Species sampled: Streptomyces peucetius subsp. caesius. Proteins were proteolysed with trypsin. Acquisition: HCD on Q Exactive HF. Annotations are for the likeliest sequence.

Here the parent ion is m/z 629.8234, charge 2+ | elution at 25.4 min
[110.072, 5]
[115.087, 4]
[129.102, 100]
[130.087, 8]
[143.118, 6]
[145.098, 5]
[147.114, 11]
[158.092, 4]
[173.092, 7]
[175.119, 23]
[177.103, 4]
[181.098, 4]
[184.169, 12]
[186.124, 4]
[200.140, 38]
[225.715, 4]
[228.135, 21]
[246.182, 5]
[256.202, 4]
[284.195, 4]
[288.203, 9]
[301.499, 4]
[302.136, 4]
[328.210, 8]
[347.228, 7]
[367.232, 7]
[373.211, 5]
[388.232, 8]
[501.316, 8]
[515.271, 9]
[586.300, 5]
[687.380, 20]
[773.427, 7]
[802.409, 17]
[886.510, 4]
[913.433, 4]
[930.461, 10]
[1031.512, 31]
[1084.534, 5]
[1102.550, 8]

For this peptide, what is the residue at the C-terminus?
Arginine, symbol R.

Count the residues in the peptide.
Length: 12 residues.

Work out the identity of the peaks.
175.119 y1 | 388.232 y4 | 501.316 y5 | 687.380 y7 | 802.409 y8 | 930.461 y9 | 1031.512 y10 | 1102.550 y11 | 228.135 b2 | 1084.534 b11 | 158.092 y1-NH3 | 913.433 y9-NH3 | 129.102 a1 | 200.140 a2 | 145.098 int. AT-CO | 173.092 int. AT

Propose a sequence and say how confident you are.
- (cam)-VATQDGEIGGVR: high, 85%
- none of these: very low, 15%

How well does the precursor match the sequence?
Referenced to the computed m/z of 629.8229, the error is +0.7 ppm.

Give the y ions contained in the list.
y1, y4, y5, y7, y8, y9, y10 and y11.

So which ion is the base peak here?
The signal at m/z 129.102 corresponds to a1, namely the first residue (V), charge 1+, minus CO.

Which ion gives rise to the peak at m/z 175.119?
The signal at m/z 175.119 corresponds to y1, namely the last residue (R), charge 1+.